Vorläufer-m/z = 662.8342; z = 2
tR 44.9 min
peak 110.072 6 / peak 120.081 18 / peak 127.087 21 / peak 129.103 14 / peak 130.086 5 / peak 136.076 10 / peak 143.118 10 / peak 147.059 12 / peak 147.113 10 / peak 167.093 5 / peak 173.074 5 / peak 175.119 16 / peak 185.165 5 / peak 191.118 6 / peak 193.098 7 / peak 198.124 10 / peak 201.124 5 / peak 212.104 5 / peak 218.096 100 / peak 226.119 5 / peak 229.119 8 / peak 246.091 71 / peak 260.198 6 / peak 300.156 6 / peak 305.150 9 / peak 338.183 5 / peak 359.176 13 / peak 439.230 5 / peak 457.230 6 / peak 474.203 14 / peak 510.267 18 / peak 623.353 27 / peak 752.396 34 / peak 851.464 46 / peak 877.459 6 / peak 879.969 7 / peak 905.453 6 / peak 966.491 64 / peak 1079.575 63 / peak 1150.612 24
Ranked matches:
  [Carbamyl]-MALDVEIATYR	99%
Error: +3.4 ppm; Neutral mass: 1323.654 Da; Residues the ladder does not order: none
Peak labels: 136.076 [immonium Y], 147.059 [a1], 175.119 [y1], 201.124 [internal-LD-CO], 218.096 [a2], 229.119 [internal-LD], 246.091 [b2], 300.156 [internal-ALD], 338.183 [y2], 359.176 [b3], 439.230 [y3], 457.230 [internal-LDVE], 474.203 [b4], 510.267 [y4], 623.353 [y5], 752.396 [y6], 851.464 [y7], 966.491 [y8], 1079.575 [y9], 1150.612 [y10]

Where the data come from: The sample derives from Homo sapiens. The sample: clinical group: histologically normal; time: adult; material: heart; extract: SDS-PAGE gel protein fractionation; method: gel fractionation, LTQ Orbitrap Velos; fraction: 09. Peptides were generated by digestion with trypsin. Method used for fragmentation: HCD.